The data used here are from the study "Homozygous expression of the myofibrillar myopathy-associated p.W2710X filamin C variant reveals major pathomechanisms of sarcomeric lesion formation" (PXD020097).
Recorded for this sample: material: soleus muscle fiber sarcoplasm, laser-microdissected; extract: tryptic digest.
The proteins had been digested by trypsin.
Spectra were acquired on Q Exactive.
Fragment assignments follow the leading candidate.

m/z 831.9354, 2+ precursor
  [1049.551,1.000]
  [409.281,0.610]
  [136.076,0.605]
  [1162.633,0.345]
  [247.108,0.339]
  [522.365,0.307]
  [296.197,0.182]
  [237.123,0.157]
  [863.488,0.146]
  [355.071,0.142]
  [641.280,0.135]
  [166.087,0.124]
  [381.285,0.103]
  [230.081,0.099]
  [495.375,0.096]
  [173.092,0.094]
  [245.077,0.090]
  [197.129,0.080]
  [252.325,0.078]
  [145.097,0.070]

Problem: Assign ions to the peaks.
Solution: [(166.087, "y1 +F"), (237.123, "y2 +A"), (409.281, "b4"), (522.365, "b5 +L"), (863.488, "b8 +PED"), (1049.551, "b10 +EG"), (1162.633, "b11 +I"), (381.285, "a4"), (145.097, "int. TA-CO"), (173.092, "int. TA"), (197.129, "int. PV"), (245.077, "int. ED"), (296.197, "int. PVV"), (641.280, "int. PEDEGI"), (136.076, "imm. Y")]

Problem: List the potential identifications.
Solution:
  IPVVLPEDEGIYTAF | confident, 99%

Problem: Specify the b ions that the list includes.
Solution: b4, b5, b8, b10 and b11.